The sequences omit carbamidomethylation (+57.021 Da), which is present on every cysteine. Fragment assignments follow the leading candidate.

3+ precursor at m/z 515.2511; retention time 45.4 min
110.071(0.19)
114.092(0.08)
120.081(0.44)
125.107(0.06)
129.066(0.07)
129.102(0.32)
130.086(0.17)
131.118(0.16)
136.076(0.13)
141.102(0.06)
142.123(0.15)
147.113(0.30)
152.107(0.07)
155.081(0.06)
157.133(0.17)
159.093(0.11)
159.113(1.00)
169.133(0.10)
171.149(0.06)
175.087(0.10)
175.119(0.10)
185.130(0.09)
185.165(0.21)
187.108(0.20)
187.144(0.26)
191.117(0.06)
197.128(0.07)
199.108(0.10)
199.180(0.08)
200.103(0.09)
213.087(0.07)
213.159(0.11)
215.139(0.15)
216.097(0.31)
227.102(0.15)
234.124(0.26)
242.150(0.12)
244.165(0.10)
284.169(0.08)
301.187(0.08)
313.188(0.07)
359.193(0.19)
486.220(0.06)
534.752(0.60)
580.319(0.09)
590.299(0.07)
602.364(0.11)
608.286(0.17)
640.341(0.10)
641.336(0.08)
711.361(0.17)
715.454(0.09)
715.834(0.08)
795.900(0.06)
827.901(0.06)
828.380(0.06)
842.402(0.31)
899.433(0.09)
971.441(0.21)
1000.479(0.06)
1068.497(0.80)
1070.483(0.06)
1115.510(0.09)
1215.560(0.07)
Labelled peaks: 1068.497 (y8); 534.752 (y8^2+); 120.081 (imm F); 129.102 (y1-H2O); 842.402 (y6); 216.097 (TN internal); 147.113 (y1); 187.144 (a2); 971.441 (y7); 711.361 (y5); 608.286 (y9^2+); 130.086 (y1-NH3); 215.139 (b2); 227.102 (PE internal); 136.076 (imm Y); 199.108 (PE-CO internal); 580.319 (y4); 301.187 (a3); 715.834 (y11^2+); 197.128 (b2-H2O); 1215.560 (y9); 486.220 (y7^2+)
Best match: LTNFPEMMNRYK
Chance of being right: 0.99
Not ruled out: nothing close
Modified residues: none
Theoretical neutral mass: 1542.7323 Da
Mass error: -0.5 ppm
Backbone bonds with an ion: 9 of 11
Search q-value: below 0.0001
Measured neutral mass: 1542.731 Da

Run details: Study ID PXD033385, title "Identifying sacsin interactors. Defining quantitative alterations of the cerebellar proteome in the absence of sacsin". Species in the dataset: Homo sapiens and Mus musculus. Conditions of this sample: strain: C57BL/6; material: cerebellum; genotype: Sacs knockout; extract: whole tissue lysate (8 M urea); method: Orbitrap Exploris 480. The peptides result from digestion with trypsin. Acquired with HCD fragmentation.